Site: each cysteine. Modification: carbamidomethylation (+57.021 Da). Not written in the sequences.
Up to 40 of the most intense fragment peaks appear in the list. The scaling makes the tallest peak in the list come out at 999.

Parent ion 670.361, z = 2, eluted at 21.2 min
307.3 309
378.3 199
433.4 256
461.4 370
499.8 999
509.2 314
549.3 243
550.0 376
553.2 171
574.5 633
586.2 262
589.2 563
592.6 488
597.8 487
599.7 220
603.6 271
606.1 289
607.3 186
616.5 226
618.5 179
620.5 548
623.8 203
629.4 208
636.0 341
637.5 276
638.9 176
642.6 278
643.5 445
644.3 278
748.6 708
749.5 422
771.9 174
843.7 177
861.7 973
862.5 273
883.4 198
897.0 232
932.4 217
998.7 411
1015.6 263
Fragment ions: 307.3: y2 +CK, 378.3: y3 +A, 620.5: y5 +NQ, 748.6: y6 +K, 861.7: y7 +L, 998.7: y8 +H, 606.1: y10^2+ +LV, 592.6: b5, 461.4: b4-H2O, 574.5: b5-H2O, 1015.6: b9-H2O, 749.5: y6 iso1
Peptide call: ELVHLKNQACK (very high, 99%)
Mods: only the fixed ones | Molecular formula: C57H98N18O17S | Theoretical neutral mass: 1338.7078 Da | Explained intensity: 41% | Backbone bonds with an ion: 7 of 10 | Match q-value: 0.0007

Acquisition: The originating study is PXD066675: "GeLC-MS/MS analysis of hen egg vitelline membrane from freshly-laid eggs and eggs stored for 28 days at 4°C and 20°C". The sample originates from Gallus gallus. Sample conditions: strain: Lohmann Tradition laying hens; material: egg vitelline membrane; time: 28 days storage; treatment: storage at 4 °C. Proteolytic enzyme: trypsin. Data acquired on LTQ Orbitrap Velos. Fragment tolerance: 0.5 m/z.